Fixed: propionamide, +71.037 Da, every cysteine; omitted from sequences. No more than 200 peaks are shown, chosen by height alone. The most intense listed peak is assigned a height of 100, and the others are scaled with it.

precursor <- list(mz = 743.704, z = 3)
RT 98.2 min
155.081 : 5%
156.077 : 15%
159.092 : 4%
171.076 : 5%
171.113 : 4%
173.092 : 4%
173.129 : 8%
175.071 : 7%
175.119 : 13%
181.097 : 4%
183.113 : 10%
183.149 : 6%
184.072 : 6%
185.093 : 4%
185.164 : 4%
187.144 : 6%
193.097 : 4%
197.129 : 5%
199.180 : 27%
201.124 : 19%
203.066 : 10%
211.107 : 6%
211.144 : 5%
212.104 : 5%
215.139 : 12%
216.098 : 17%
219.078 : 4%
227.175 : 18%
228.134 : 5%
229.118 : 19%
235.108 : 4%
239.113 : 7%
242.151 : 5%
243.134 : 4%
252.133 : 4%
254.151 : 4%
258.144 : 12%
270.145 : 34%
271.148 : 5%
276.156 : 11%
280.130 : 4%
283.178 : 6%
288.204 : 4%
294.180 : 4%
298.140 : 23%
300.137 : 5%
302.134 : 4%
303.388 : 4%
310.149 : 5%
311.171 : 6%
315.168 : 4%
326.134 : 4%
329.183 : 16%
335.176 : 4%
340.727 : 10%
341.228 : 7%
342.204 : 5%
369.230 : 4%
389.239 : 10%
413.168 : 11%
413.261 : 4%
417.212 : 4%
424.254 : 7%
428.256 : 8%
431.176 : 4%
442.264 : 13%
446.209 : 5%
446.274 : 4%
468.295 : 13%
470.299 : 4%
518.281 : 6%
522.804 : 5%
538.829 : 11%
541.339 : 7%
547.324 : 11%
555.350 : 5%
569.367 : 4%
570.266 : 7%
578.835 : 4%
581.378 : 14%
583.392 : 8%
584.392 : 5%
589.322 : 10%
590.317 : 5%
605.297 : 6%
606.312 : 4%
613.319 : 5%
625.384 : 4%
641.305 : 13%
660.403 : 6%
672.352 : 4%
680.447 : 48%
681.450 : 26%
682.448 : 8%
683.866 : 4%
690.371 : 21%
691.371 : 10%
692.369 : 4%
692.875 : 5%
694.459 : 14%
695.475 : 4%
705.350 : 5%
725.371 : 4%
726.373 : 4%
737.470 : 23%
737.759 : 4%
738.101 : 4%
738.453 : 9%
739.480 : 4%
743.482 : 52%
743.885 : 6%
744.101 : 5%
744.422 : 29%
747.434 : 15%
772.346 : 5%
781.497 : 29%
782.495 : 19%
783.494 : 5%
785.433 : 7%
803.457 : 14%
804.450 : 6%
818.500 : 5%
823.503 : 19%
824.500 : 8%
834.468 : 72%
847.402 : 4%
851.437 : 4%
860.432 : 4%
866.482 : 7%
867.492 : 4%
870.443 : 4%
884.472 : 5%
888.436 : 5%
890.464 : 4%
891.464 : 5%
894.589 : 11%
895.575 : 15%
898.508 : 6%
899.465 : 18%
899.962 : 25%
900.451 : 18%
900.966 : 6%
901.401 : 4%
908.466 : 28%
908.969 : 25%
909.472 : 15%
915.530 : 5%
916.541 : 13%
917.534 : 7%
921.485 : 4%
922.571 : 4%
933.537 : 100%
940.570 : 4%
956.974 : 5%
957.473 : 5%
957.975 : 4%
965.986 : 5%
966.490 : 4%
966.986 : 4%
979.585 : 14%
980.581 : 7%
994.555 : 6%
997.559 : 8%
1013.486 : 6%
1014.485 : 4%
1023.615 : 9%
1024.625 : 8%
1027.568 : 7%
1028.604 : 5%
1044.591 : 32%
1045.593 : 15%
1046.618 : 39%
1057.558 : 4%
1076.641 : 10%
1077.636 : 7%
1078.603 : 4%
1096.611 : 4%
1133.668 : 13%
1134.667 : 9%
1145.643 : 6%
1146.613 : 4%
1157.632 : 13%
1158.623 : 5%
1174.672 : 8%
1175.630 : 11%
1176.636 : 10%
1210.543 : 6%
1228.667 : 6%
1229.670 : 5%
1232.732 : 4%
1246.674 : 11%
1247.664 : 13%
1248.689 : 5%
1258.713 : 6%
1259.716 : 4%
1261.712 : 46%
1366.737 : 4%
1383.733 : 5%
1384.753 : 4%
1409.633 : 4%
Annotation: no ion series assigned
Ranking: no confident match
Measured neutral mass: 2228.090 Da

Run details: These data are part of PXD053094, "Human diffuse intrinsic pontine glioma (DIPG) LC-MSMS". This sample is of Homo sapiens origin. Sample conditions: material: anti-Flag immunoprecipitate from whole-cell lysate; extract: Flag affinity pull-down, SDS-PAGE gel bands. Enzymatic digestion was performed using trypsin. Instrument used: Q Exactive HF. Fragmentation used: HCD.